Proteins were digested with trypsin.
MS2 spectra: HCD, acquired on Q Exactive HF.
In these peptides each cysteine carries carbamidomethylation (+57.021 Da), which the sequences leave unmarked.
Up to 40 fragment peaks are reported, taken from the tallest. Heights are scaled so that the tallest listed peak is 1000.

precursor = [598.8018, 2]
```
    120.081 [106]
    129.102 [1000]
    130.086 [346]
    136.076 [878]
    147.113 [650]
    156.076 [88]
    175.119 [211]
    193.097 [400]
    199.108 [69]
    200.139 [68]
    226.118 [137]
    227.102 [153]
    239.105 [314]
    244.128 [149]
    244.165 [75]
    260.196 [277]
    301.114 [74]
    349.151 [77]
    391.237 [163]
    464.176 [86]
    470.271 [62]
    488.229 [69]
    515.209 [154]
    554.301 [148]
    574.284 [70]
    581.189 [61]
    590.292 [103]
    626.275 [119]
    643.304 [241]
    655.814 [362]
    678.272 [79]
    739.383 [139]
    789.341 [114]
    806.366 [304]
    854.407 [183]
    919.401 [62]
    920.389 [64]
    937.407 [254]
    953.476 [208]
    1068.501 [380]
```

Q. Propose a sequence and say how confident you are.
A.
1) KDVDNAYMIK [99%]

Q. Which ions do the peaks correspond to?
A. 129.102 [y1-H2O]; 130.086 [y1-NH3]; 136.076 [immonium Y]; 147.113 [y1]; 226.118 [b2-H2O]; 227.102 [b2-NH3]; 244.128 [b2]; 260.196 [y2]; 301.114 [int. DNA]; 349.151 [int. NAY]; 391.237 [y3]; 464.176 [int. DNAY]; 554.301 [y4]; 590.292 [precursor-NH3^2]; 626.275 [b6-NH3]; 643.304 [b6]; 739.383 [y6]; 789.341 [b7-NH3]; 806.366 [b7]; 854.407 [y7]; 919.401 [b8-H2O]; 920.389 [b8-NH3]; 937.407 [b8]; 953.476 [y8]; 1068.501 [y9]

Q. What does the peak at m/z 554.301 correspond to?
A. The ion y4 accounts for m/z 554.301: the last 4 residues (YMIK), charge 1+.

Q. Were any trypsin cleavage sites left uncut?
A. Yes, 1; the enzyme did not cut after K1.

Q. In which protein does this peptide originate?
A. Keratin, type II cytoskeletal 2 epidermal (KRT2, P35908), residues 287 to 296.